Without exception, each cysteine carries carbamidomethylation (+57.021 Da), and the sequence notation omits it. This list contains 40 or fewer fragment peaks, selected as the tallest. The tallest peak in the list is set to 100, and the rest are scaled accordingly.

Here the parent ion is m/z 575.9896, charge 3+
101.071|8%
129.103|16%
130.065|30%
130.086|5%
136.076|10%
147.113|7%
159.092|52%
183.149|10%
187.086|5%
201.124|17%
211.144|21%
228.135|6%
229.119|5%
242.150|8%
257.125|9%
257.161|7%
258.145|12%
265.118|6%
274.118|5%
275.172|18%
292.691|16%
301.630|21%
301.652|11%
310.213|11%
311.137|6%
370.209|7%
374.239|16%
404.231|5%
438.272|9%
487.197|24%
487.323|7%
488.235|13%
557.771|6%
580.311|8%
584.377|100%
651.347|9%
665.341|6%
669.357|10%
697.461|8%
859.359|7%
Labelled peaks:
m/z 147.113: y1+
m/z 275.172: y2+
m/z 374.239: y3+
m/z 487.323: y4+
m/z 584.377: y5+
m/z 292.691: y5++
m/z 697.461: y6+
m/z 229.119: b2+
m/z 669.357: b6+
m/z 129.103: y1-H2O+
m/z 130.086: y1-NH3+
m/z 257.161: y2-H2O+
m/z 258.145: y2-NH3+
m/z 580.311: b5-H2O+
m/z 651.347: b6-H2O+
m/z 201.124: a2+
m/z 183.149: int. IP-CO
m/z 211.144: int. IP
m/z 228.135: int. VQ
m/z 242.150: int. LQ
m/z 257.125: int. QQ
m/z 274.118: int. SW
m/z 310.213: int. PLV
m/z 370.209: int. LQQ
m/z 438.272: int. PLVQ
m/z 101.071: Q immonium
m/z 159.092: W immonium
Proposed sequence: EVLQQASSWIPLVQK - 0.99
Formula: C79H128N20O23
Bonds covered: 8 of 14
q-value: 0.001
Order not shown by the fragments: E1-V2, L3-A6, S7-W9

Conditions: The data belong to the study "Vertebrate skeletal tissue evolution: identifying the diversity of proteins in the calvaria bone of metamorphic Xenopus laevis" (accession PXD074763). Organism(s): Xenopus laevis. Stage NF60 calvaria cleaned with collagenase/trypsin and dried, chondroitinase-treated, then extracted sequentially with 4 M guanidine (E1) and 0.5 M EDTA (E2). SP3 cleanup and trypsin digestion, reversed-phase nanoLC on UltiMate 3000 with Q Exactive HF-X, HCD. Experimental condition: material: calvaria bone (frontoparietal); time: stage NF60 (metamorphic tadpole). Digestion was done with trypsin. The mass spectrometer used was Q Exactive HF-X, with HCD as the fragmentation method.